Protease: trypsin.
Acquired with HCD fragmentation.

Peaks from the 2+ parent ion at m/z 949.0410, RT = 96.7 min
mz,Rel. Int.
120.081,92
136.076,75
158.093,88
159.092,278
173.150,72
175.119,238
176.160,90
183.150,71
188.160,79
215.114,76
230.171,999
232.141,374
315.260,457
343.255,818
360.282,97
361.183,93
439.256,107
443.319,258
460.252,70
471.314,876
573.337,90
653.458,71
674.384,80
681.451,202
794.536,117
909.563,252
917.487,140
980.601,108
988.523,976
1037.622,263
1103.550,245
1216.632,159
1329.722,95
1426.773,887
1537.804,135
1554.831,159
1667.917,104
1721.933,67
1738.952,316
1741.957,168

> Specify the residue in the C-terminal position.
That is arginine (R).

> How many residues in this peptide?
Residue count: 15.

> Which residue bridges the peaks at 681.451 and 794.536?
The two peaks differ by 113.085; this matches leucine or isoleucine (L/I), residue mass 113.084.

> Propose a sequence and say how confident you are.
(+229.16)-LQPLLDAGWTLVEGR, confident

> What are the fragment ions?
175.119 (y1), 232.141 (y2), 361.183 (y3), 460.252 (y4), 573.337 (y5), 674.384 (y6), 917.487 (y8), 988.523 (y9), 1103.550 (y10), 1216.632 (y11), 1329.722 (y12), 1426.773 (y13), 1554.831 (y14), 343.255 (b1), 471.314 (b2), 681.451 (b4), 794.536 (b5), 909.563 (b6), 980.601 (b7), 1037.622 (b8), 158.093 (y1-NH3), 215.114 (y2-NH3), 1537.804 (y14-NH3), 315.260 (a1), 443.319 (a2), 653.458 (a4), 439.256 (int PLLD), 159.092 (W immonium), 230.171 (intact tag)

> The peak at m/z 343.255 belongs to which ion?
That's b1 at m/z 343.255, in other words the first residue (L), charge 1+.

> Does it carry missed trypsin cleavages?
Count: 0.

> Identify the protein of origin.
Pterin-4-alpha-carbinolamine dehydratase (Pcd, O76454), residues 105 to 119.

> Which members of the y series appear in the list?
y1, y2, y3, y4, y5, y6, y8, y9, y10, y11, y12, y13 and y14.